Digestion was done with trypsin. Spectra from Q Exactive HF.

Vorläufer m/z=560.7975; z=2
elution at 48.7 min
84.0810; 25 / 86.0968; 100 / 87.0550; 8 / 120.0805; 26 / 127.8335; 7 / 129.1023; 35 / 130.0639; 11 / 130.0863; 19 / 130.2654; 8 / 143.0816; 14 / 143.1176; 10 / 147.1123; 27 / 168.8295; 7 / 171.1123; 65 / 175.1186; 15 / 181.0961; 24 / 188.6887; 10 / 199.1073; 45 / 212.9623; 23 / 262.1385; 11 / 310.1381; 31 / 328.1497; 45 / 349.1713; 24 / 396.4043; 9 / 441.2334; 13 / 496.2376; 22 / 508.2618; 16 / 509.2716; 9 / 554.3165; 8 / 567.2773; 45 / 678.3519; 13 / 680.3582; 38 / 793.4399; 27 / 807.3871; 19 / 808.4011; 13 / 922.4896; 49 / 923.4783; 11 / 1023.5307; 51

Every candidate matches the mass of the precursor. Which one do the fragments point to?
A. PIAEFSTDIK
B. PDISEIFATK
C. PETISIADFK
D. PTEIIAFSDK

Select D (PTEIIAFSDK). b and y ions that find a matching peak: 2 for A, 2 for B, 6 for C and 13 for D.

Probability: 0.99
Peak assignments:
imm(K-NH3): 84.0810
imm(L/I): 86.0968
imm(F): 120.0805
y(1)-H2O: 129.1023
y(1)-NH3: 130.0863
y(1): 147.1123
a(2): 171.1123
b(2)-H2O: 181.0961
b(2): 199.1073
y(2): 262.1385
b(3)-H2O: 310.1381
b(3): 328.1497
y(3): 349.1713
b(4): 441.2334
y(4): 496.2376
b(5): 554.3165
y(5): 567.2773
y(6): 680.3582
y(7): 793.4399
y(8): 922.4896
y(9): 1023.5307